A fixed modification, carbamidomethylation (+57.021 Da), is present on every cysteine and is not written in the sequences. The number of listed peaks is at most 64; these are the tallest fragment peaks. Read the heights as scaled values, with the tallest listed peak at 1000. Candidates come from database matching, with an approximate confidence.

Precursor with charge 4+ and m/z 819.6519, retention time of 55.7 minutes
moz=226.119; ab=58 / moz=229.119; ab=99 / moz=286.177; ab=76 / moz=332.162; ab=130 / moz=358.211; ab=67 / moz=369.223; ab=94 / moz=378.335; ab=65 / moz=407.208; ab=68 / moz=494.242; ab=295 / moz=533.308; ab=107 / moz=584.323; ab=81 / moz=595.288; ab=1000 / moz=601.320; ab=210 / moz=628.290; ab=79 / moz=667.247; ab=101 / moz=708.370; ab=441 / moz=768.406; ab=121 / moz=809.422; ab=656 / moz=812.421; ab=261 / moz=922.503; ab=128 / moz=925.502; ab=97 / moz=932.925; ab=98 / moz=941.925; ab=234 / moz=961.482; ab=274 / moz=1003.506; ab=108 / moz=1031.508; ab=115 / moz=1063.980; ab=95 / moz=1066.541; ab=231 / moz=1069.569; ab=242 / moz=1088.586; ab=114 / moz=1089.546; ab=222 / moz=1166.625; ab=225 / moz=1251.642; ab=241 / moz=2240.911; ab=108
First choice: DIPAYSQDTFKVHYENNSPFLTITSMTR (probable, 90%)
Modifications: none
Cleavages seen: 9 of 27
Protein match: Dolichyl-diphosphooligosaccharide--protein glycosyltransferase subunit 1 (Rpn1, Q91YQ5)
Protein positions: 206-233
Taxon: Mus musculus
Precursor neutral mass: 3274.578 Da
Identified fragments:
moz=226.119; ab=58; ann=? / moz=229.119; ab=99; ann=b2 / moz=286.177; ab=76; ann=? / moz=332.162; ab=130; ann=int PAY / moz=358.211; ab=67; ann=int PFL / moz=369.223; ab=94; ann=? / moz=378.335; ab=65; ann=? / moz=407.208; ab=68; ann=y3 / moz=494.242; ab=295; ann=y4 / moz=533.308; ab=107; ann=? / moz=584.323; ab=81; ann=? / moz=595.288; ab=1000; ann=y5 / moz=601.320; ab=210; ann=? / moz=628.290; ab=79; ann=? / moz=667.247; ab=101; ann=? / moz=708.370; ab=441; ann=y6 / moz=768.406; ab=121; ann=? / moz=809.422; ab=656; ann=y7 / moz=812.421; ab=261; ann=? / moz=922.503; ab=128; ann=y8 / moz=925.502; ab=97; ann=? / moz=932.925; ab=98; ann=? / moz=941.925; ab=234; ann=? / moz=961.482; ab=274; ann=? / moz=1003.506; ab=108; ann=? / moz=1031.508; ab=115; ann=? / moz=1063.980; ab=95; ann=? / moz=1066.541; ab=231; ann=? / moz=1069.569; ab=242; ann=y9 / moz=1088.586; ab=114; ann=? / moz=1089.546; ab=222; ann=? / moz=1166.625; ab=225; ann=y10 / moz=1251.642; ab=241; ann=? / moz=2240.911; ab=108; ann=?

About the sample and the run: Sample source (organism): Mus musculus. Digestion was done with trypsin. MS/MS acquired on Q Exactive.